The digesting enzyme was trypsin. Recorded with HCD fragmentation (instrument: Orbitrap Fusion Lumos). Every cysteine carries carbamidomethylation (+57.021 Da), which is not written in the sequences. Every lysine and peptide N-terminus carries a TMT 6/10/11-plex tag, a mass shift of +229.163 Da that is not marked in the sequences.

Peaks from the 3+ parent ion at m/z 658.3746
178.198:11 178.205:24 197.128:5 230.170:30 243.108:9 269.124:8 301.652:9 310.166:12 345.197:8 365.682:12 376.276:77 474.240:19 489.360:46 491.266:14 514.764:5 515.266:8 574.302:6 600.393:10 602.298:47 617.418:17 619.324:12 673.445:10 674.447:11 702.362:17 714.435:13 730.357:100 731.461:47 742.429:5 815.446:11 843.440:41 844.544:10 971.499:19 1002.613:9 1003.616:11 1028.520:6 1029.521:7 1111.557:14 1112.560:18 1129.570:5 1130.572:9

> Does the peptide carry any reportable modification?
Modifications to report: none.

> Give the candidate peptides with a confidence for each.
DEQQLQGTINQLK, probability 99%

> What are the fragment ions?
230.170 whole tag, 243.108 NQ internal, 345.197 b1+, 376.276 y1+, 474.240 b2+, 489.360 y2+, 574.302 a3+, 600.393 y3-NH3+, 602.298 b3+, 617.418 y3+, 702.362 a4+, 714.435 y4-NH3+, 730.357 b4+, 731.461 y4+, 815.446 a5+, 843.440 b5+, 844.544 y5+, 971.499 b6+, 1002.613 y7+, 1003.616 y7+ isotope, 1028.520 b7+, 1029.521 b7+ isotope, 1111.557 b8-H2O+, 1112.560 b8-H2O+ isotope, 1129.570 b8+